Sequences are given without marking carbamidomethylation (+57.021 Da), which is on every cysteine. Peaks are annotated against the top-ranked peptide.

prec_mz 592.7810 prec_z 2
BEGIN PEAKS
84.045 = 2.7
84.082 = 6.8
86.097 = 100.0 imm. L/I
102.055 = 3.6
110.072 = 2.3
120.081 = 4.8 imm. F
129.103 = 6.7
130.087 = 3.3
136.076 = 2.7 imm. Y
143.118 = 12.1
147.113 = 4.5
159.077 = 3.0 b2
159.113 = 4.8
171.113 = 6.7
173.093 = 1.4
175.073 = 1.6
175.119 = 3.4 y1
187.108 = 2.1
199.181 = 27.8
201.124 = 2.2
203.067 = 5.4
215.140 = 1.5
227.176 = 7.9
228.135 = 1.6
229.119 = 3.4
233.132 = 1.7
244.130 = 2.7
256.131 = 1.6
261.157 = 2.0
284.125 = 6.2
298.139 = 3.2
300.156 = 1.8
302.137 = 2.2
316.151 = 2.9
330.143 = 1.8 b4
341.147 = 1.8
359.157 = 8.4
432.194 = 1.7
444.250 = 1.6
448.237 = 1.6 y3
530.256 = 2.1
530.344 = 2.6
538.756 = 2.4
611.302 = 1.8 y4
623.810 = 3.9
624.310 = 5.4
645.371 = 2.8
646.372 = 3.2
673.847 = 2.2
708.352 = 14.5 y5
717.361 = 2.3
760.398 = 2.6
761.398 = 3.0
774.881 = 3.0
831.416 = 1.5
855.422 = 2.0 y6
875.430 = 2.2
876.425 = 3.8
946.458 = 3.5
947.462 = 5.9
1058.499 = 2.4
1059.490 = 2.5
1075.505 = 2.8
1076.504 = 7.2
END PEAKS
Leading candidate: TGGNFPYLCR
How sure: 0.99
Lower-ranked matches: nothing close
Mods: only the fixed ones; Calculated monoisotopic mass: 1183.5444 Da; Precursor mass error: +2.5 ppm; Bond coverage: 6 of 9; Precursor neutral mass: 1183.547 Da

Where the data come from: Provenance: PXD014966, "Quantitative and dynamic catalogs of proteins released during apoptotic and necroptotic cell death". Organism: Homo sapiens. Urea denaturation and sonication, DTT reduction, iodoacetamide alkylation, LysC/trypsin overnight digestion, C18 StageTip cleanup; label-free LC-MS/MS on Orbitrap instruments. Experimental condition: time: 7 h; method: label-free. Digestion of the proteins employed trypsin. Which fragmentation method? HCD.